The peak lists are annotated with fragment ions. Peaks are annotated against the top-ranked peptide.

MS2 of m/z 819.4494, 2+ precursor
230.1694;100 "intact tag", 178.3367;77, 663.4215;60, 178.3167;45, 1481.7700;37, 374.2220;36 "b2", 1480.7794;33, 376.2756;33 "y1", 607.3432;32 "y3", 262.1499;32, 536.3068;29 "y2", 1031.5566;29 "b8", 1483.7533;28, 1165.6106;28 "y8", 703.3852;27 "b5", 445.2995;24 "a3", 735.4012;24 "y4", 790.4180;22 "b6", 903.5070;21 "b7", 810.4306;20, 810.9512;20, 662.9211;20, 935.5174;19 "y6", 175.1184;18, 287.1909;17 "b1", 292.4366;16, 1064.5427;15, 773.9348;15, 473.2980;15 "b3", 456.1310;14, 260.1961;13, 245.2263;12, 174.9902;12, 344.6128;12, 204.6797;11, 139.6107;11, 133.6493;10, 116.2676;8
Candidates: {"(+229.16)-GSVTESIQAC(+57.02)K(+229.16)": "50%", "(+229.16)-GSVTESLQAC(+57.02)K(+229.16)": "50%"}
These differ only by I and L, which have the same mass.
Observed mass: 1636.884 Da

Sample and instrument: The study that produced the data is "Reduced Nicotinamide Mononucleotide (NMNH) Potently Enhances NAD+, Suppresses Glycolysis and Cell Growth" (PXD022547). The biological source of the sample is Homo sapiens. The sample: material: cultured cells. Digest: trypsin. Mass spectrometer Orbitrap Fusion Lumos, fragmentation HCD.